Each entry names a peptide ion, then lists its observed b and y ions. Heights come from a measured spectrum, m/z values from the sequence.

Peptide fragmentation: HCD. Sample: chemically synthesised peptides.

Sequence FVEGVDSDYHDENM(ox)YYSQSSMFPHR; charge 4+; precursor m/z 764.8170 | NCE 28
175.119 19 y1
205.119 7 y3^2+
247.144 100 b2
278.653 4 y4^2+
312.178 8 y2
376.187 16 b3
409.231 88 y3
431.205 6 y7^2+
433.208 12 b4
495.235 6 y8^2+
532.277 8 b5
538.751 14 y9^2+
556.299 37 y4
620.282 12 y10^2+
687.340 25 y5
701.814 3 y11^2+
736.635 4 y17^3+
754.302 9 b13^2+
774.372 45 y6
803.988 4 y19^3+
827.820 16 b14^2+
832.353 3 y13^2+
842.330 6 y20^3+
861.404 59 y7
875.353 3 y21^3+
894.360 11 y22^3+
909.352 5 b15^2+
937.375 27 y23^3+
954.388 3 y15^2+
989.462 24 y8
1022.917 4 y16^2+
1076.494 56 y9
1205.479 4 y19^2+
1239.557 16 y10
1262.992 7 y20^2+
1402.621 3 y11

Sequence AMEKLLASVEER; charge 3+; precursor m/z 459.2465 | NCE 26
175.119 19 y1
203.085 13 b2
266.640 10 y4^2+
304.162 16 y2
310.156 5 y5^2+
332.127 4 b3
343.699 2 b6^2+
379.217 2 b7^2+
422.733 2 b8^2+
433.204 100 y3
458.759 27 y8^2+
460.222 5 b4
522.806 8 y9^2+
532.273 39 y4
573.307 20 b5
587.327 24 y10^2+
619.305 75 y5
652.848 12 y11^2+
686.391 20 b6
690.342 42 y6
757.428 17 b7
803.426 20 y7
844.460 15 b8
916.510 14 y8

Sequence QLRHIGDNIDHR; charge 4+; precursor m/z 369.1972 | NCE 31
156.593 11 y2^2+
175.119 27 y1
214.106 4 y3^2+
242.150 1 b2
268.159 2 b4^2+
270.648 2 y4^2+
312.178 100 y2
324.701 1 b5^2+
327.670 2 y5^2+
353.211 3 b6^2+
385.183 2 y6^2+
398.251 8 b3
410.725 8 b7^2+
413.694 7 y7^2+
427.205 28 y3
449.241 1 y11^3+
467.746 13 b8^2+
470.236 1 y8^2+
535.310 14 b4
540.289 4 y4
648.394 1 b5
654.332 3 y5
705.415 1 b6
769.359 1 y6
820.442 2 b7
826.380 4 y7
934.485 1 b8

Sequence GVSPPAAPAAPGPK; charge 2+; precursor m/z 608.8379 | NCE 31
147.113 5 y1
157.097 3 b2
244.129 7 b3
244.166 6 y2
301.187 1 y3
319.187 1 y7^2+
341.182 50 b4
398.240 35 y4
438.235 4 b5
438.751 18 y10^2+
469.277 4 y5
487.277 1 y11^2+
509.272 5 b6
580.309 12 b7
637.367 47 y7
708.404 13 y8
779.441 13 y9
819.436 4 b10
876.494 100 y10

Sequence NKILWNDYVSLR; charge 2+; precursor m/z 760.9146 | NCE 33
175.119 23 y1
243.145 55 b2
288.203 2 y2
356.229 66 b3
375.235 10 y3
469.313 17 b4
474.303 5 y4
637.367 29 y5
655.393 5 b5
703.893 4 y11^2+
752.394 23 y6
866.437 37 y7
1047.526 3 b8
1052.516 73 y8
1165.600 100 y9
1278.684 50 y10